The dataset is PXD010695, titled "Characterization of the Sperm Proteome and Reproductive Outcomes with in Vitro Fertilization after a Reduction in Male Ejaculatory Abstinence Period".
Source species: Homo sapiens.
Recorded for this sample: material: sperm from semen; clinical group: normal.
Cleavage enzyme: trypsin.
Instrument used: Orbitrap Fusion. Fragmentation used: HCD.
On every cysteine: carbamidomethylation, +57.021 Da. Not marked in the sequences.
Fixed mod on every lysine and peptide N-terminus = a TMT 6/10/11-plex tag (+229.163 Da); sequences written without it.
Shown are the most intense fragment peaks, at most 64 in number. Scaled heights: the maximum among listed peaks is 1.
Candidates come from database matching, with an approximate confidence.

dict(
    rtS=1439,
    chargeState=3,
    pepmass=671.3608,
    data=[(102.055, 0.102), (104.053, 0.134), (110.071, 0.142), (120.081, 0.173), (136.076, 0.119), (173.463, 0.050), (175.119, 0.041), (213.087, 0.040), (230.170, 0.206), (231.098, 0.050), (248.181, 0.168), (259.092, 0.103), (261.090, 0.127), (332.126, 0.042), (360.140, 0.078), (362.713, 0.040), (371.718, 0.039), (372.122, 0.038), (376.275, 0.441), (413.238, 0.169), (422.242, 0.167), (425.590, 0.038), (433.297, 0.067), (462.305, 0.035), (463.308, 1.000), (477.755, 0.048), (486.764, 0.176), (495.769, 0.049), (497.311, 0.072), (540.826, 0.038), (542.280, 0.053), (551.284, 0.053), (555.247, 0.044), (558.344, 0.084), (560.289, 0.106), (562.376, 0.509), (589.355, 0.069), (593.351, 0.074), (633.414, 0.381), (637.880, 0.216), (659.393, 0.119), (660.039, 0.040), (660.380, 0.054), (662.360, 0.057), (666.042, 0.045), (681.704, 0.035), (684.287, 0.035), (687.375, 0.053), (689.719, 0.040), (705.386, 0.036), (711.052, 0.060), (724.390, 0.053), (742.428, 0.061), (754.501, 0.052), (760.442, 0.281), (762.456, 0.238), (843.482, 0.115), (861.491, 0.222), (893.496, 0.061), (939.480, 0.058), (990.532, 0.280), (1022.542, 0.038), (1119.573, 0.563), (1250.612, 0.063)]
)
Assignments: 463.308 is y2+, 1119.573 is b8+, 562.376 is y3+, 376.275 is y1+, 633.414 is y4+, 760.442 is b5+, 990.532 is b7+, 762.456 is y5+, 861.491 is b6+, 230.170 is tag ion, 104.053 is immonium M, 261.090 is internal EM, 659.393 is b4+, 843.482 is b6-H2O+, 259.092 is internal EE, 102.055 is immonium E, 558.344 is b3+, 360.140 is internal TEE, 1250.612 is b9+, 893.496 is y6+, 742.428 is b5-H2O+, 231.098 is internal TE, 332.126 is internal MEA, 213.087 is internal TE-H2O, 1022.542 is y7+
Candidate sequences:
  TLNTTTEEMEAVSK [99%]
Monoisotopic mass: 2011.0549 Da; Matched intensity: 65%; Bond coverage: 11 of 13; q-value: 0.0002; Protein: Dynein axonemal heavy chain 10 (DNAH10, Q8IVF4); Organism: Homo sapiens; Order not fixed by the main ion series: T1-N3